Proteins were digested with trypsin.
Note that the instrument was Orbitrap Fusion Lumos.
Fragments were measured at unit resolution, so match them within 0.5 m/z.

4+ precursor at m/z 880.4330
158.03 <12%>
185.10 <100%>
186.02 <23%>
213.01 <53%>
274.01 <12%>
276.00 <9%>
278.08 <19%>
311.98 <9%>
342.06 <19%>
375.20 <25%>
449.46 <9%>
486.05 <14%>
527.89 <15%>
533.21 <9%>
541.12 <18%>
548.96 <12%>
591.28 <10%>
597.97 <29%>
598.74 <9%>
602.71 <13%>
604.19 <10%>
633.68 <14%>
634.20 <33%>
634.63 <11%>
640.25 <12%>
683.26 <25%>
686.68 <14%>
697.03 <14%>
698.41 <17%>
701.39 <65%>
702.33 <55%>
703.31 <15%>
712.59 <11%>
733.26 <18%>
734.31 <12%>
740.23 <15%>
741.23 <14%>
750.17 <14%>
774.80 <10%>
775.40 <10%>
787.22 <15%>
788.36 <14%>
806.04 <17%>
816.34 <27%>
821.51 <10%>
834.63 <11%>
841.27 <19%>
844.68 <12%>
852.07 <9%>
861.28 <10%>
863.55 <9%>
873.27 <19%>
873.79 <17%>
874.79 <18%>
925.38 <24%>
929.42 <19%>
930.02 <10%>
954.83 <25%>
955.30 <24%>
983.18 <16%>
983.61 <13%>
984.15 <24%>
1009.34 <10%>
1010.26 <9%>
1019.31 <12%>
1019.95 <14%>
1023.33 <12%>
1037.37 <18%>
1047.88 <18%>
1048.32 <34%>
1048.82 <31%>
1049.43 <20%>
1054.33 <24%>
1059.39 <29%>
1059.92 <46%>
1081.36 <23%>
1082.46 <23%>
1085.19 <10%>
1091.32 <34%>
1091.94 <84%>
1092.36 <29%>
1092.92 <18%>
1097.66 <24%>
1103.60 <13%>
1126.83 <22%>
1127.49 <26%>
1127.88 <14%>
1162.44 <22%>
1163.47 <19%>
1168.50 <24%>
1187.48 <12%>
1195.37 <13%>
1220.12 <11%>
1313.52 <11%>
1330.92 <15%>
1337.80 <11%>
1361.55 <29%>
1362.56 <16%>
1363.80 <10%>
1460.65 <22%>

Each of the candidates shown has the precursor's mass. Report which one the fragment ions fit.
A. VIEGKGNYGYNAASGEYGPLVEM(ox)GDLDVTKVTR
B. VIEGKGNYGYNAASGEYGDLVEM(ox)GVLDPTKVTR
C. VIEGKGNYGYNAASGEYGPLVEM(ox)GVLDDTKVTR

B
Matched ions (b and y): 30 for A, 34 for B and 30 for C.

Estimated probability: 0.99
Fragment assignments:
185.10	a2
1091.94	y20^2
701.39	y6
213.01	b2
1059.92	y30^3
1048.32	y19^2
634.20	b12^2
1048.82	b30^3
1361.55	y12
816.34	y7
375.20	y3
954.83	y17^2
1081.36	b10
1460.65	y13
1162.44	y22^2
342.06	b3
929.42	y8
873.27	y16^2
806.04	b16^2
698.41	b7
1362.56	y12 isotope
1195.37	b11
158.03	y1-17
604.19	y5
861.28	b8
276.00	y2